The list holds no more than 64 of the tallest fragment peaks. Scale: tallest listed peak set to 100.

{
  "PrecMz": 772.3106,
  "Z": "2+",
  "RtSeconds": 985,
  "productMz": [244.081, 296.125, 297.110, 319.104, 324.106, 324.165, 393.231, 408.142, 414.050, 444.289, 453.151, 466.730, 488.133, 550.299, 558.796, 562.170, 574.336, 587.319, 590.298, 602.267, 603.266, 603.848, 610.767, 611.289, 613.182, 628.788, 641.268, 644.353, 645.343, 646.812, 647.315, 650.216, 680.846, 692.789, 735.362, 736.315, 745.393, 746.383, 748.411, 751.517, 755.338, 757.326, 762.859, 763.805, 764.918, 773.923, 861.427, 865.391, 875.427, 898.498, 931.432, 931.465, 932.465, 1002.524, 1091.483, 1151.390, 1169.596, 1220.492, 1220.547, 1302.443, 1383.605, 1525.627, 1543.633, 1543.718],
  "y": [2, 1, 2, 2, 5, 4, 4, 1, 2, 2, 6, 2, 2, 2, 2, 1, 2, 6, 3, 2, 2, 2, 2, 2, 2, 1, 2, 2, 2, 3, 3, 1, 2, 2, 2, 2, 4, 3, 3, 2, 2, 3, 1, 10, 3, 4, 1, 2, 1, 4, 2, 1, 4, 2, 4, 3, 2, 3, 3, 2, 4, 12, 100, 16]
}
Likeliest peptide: C[+57.0215]YEC[+57.0215]GETGH[+57.0215]FAR, probability 35% or anything else, probability 65%
Measured neutral mass: 1542.607 Da
Assigned peaks:
m/z 324.11: b2
m/z 393.23: y3
m/z 453.15: b3
m/z 587.32: y4
m/z 610.77: y10^2+
m/z 613.18: b4
m/z 745.39: y6
m/z 763.81: precursor-NH3^2+
m/z 931.43: y8
m/z 1091.48: y9
m/z 1151.39: b9
m/z 1220.55: y10
m/z 1383.61: y11
m/z 1543.63: precursor

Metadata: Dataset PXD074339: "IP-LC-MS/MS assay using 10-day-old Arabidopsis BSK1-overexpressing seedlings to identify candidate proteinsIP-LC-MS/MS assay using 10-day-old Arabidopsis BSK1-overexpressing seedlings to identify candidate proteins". Taxonomy: Arabidopsis thaliana. Recorded for this sample: material: seedlings; time: 10 days; extract: anti-GFP immunoprecipitation. The peptides come from proteins digested with trypsin. Note that the data were acquired on timsTOF Pro with CID fragmentation.